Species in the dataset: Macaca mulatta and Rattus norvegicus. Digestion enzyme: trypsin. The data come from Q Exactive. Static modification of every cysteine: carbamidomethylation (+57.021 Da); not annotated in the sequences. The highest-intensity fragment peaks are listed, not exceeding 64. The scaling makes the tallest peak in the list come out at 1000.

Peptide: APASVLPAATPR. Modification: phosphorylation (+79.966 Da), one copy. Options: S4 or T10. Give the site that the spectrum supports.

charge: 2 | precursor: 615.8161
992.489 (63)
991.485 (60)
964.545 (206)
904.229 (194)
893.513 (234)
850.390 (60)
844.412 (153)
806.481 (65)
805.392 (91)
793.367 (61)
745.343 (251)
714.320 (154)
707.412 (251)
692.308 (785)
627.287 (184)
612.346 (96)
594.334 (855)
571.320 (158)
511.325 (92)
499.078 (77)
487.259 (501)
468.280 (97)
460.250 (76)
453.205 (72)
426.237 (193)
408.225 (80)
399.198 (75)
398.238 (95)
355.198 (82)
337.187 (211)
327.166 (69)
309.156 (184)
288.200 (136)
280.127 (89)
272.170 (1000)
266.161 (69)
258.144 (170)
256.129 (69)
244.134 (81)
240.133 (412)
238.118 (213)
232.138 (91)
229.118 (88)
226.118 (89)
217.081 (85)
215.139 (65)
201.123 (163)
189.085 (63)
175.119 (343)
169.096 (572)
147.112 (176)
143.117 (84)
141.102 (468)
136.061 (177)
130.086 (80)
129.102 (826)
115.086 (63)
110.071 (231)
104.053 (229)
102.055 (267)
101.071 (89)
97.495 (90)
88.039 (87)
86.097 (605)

b(5) at 426.237, y(6) at 692.308 and y(7) at 805.392: consistent with T10, not with S4. The site of modification is T10; the peptide is APASVLPAAT(+79.97)PR.

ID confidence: 99%
Assigned peaks:
m/z 272.170: y(2)
m/z 594.334: y(6)-H3PO4
m/z 692.308: y(6)
m/z 86.097: immonium L/I
m/z 169.096: b(2)
m/z 141.102: a(2)
m/z 240.133: b(3)
m/z 175.119: y(1)
m/z 707.412: b(8)
m/z 893.513: y(9)-H3PO4
m/z 238.118: internal PAS-H2O
m/z 964.545: y(10)-H3PO4
m/z 426.237: b(5)
m/z 309.156: b(4)-H2O
m/z 258.144: internal ASV
m/z 468.280: internal PASVL
m/z 398.238: a(5)
m/z 805.392: y(7)
m/z 355.198: internal PASV
m/z 408.225: b(5)-H2O
m/z 327.166: b(4)
m/z 256.129: internal PAS
m/z 806.481: y(8)-H3PO4
m/z 992.489: y(9) isotope
m/z 991.485: y(9)